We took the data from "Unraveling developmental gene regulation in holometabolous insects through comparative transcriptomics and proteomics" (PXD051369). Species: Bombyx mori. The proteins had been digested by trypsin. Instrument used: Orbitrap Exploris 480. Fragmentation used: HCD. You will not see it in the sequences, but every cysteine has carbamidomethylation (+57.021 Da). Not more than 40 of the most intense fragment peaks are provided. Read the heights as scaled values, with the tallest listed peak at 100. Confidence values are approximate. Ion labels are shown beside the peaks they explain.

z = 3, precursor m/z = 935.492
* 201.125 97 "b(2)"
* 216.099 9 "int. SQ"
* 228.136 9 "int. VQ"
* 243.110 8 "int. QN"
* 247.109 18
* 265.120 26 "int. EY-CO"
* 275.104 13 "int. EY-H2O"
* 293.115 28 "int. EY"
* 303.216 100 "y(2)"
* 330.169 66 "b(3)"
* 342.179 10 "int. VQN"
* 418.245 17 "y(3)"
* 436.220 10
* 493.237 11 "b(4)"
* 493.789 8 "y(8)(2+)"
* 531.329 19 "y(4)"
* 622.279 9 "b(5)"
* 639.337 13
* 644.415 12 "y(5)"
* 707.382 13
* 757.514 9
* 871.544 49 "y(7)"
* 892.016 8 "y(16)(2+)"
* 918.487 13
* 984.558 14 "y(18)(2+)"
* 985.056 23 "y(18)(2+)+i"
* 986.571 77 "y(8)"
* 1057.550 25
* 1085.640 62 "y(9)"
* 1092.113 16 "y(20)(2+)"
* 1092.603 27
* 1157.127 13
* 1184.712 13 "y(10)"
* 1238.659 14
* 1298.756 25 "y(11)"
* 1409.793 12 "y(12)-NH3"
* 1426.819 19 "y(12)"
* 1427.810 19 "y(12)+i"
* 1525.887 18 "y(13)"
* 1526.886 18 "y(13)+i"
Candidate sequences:
- SLEYESQGQGSIVQNVVN[Deamidated]NLIIDKR [0.95]
Mods: deamidation on N18
Formula: C120H198N34O43
Intensity explained: 84%
Precursor neutral mass: 2803.454 Da
Order taken from the database: S1-L2, S6-Q7, G8-Q9, G10-I12, N19-L20, K24-R25